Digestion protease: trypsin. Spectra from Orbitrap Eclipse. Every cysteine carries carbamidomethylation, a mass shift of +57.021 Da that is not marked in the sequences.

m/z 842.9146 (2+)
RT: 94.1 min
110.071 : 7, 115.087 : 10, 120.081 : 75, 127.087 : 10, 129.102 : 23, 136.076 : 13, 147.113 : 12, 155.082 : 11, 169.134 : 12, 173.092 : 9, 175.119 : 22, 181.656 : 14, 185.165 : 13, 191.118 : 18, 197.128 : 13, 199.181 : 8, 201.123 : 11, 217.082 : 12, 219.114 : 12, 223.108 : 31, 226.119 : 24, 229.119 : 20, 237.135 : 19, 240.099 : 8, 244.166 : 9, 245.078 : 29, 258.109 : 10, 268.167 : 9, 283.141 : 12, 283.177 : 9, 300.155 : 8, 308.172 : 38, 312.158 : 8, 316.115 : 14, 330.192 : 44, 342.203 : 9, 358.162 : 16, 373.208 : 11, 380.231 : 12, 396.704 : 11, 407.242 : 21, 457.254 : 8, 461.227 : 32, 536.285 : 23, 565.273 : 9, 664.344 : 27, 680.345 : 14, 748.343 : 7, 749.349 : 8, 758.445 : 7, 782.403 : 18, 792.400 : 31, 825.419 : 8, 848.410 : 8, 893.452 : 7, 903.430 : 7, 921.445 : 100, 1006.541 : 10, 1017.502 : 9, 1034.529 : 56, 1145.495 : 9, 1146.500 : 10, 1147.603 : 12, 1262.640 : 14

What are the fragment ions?
* 921.445 = b8+
* 120.081 = imm. F
* 1034.529 = b9+
* 308.172 = b3+
* 461.227 = b8++
* 792.400 = b7+
* 223.108 = y2+
* 245.078 = int(DE)
* 664.344 = b6+
* 536.285 = b5+
* 407.242 = b4+
* 229.119 = int(VE)
* 237.135 = b2+
* 191.118 = int(AF-CO)
* 358.162 = int(LDE)
* 316.115 = int(DEA)
* 1262.640 = b11+
* 1147.603 = b10+
* 219.114 = int(AF)
* 217.082 = int(DE-CO)
* 201.123 = int(VE-CO)
* 396.704 = b7++
* 258.109 = int(EQ)
* 1017.502 = b9-NH3+
* 342.203 = int(ILD)
* 300.155 = int(AVE)
* 240.099 = int(EQ-H2O)
* 110.071 = imm. H
* 893.452 = a8+
* 903.430 = b8-H2O+

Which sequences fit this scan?
#1 VHAVEQQEILDEAFG (confident, 99%)

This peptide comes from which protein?
Multifunctional 2-oxoglutarate metabolism enzyme (kgd, P9WIS5), residues 1217 to 1231.

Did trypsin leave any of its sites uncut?
No site was missed.

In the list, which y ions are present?
y2.

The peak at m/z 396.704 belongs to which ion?
It is b7++ at m/z 396.704: the first 7 residues (VHAVEQQ), charge 2+.